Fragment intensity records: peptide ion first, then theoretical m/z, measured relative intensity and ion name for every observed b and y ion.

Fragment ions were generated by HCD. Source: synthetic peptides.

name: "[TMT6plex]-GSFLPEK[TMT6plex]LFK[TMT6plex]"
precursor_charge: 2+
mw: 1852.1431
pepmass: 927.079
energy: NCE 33
moz: [634.38, 1219.78, 521.29, 610.39, 376.28, 523.34, 739.44, 860.47, 636.43, 993.69, 374.22, 665.91, 1217.73, 1330.81, 609.37, 666.94, 783.99, 1332.87, 1477.88, 287.19, 740.47, 1122.73, 1479.93, 731.43]
rel_int: [1000, 940, 470, 470, 350, 240, 200, 170, 160, 160, 150, 140, 130, 130, 110, 110, 110, 110, 110, 80, 50, 40, 40, 30]
annotation: ["b4", "y6", "b3", "y6++", "y1", "y2", "b9++", "b6", "y3", "y4", "b2", "b8++", "b7", "b8", "b7++", "y7++", "y9++", "y7", "b9", "b1", "y8++", "y5", "y8", "b5"]

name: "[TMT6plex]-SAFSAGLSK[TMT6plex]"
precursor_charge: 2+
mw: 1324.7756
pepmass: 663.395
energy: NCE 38
moz: [388.24, 317.20, 463.31, 535.31, 633.41, 622.34, 376.28, 791.48, 750.40, 704.45, 693.38, 863.48, 938.55, 1009.59, 576.39, 950.51]
rel_int: [1000, 860, 810, 690, 670, 640, 630, 560, 540, 420, 390, 340, 300, 210, 200, 160]
annotation: ["b2", "b1", "y2", "b3", "y4", "b4", "y1", "y6", "b6", "y5", "b5", "b7", "y7", "y8", "y3", "b8"]

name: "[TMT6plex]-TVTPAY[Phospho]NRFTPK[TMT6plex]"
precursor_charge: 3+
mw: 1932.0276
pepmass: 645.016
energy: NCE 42
moz: [473.33, 331.22, 531.33, 430.29, 376.28, 699.42, 574.38, 721.44, 701.86, 237.17, 606.80, 752.38, 730.86, 680.34, 439.28, 496.30, 942.45, 1056.50, 1402.71, 801.92, 991.59]
rel_int: [1000, 630, 580, 460, 400, 220, 190, 160, 150, 100, 60, 60, 50, 40, 30, 30, 30, 30, 30, 20, 10]
annotation: ["y2", "b1", "b3", "b2", "y1", "b5", "y3", "y4", "y9++", "y2++", "b8++", "y10++", "b10++", "b9++", "y5++", "y6++", "b6", "b7", "y9", "y11++", "y6"]

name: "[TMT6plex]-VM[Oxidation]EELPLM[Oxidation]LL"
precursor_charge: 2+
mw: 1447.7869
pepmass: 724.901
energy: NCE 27
moz: [847.44, 602.36, 1057.58, 245.19, 1204.62, 392.22, 734.36, 715.44]
rel_int: [1000, 220, 200, 170, 160, 110, 90, 10]
annotation: ["b5", "y5", "b7", "y2", "b8", "y3", "b4", "y6"]